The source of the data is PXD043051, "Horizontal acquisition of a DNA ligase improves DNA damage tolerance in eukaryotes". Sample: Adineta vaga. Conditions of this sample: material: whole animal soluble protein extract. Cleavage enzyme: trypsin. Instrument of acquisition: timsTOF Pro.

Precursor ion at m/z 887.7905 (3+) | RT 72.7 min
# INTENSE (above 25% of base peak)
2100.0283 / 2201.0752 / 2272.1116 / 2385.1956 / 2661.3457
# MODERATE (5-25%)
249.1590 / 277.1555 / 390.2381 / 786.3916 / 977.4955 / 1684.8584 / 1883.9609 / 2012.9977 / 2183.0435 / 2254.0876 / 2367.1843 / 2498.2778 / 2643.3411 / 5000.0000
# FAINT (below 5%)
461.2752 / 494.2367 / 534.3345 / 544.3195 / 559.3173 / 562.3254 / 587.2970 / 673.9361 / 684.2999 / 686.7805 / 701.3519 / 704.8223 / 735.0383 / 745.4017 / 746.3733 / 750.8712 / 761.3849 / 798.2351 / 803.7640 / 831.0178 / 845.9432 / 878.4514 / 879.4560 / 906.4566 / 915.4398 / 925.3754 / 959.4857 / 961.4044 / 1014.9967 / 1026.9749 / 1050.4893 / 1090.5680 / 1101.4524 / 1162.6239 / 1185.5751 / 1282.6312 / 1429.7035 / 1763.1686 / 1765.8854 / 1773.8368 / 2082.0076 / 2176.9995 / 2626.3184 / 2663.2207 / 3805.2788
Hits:
1. YLIATSEQAIAAFHRDEWLAAER [0.99]
PTMs: none
Chemical formula: C120H181N33O36
Calculated mass: 2660.3347 Da
Precursor error: +5.6 ppm
Neutral mass: 2660.350 Da
Stretches of unproven order: H14-E17, L19-R23
Peaks accounted for:
m/z 559.3173: y5
m/z 745.4017: y6
m/z 1282.6312: y10
m/z 1429.7035: y11
m/z 750.8712: y12++
m/z 786.3916: y13++
m/z 1684.8584: y14
m/z 878.4514: y15++
m/z 1883.9609: y16
m/z 2012.9977: y17
m/z 2100.0283: y18
m/z 2201.0752: y19
m/z 2272.1116: y20
m/z 2385.1956: y21
m/z 2498.2778: y22
m/z 277.1555: b2
m/z 390.2381: b3
m/z 461.2752: b4
m/z 562.3254: b5
m/z 906.4566: b8
m/z 977.4955: b9
m/z 2082.0076: y18-H2O
m/z 2254.0876: y20-H2O
m/z 2367.1843: y21-H2O
m/z 544.3195: b5-H2O
m/z 959.4857: b9-H2O
m/z 249.1590: a2
m/z 2661.3457: parent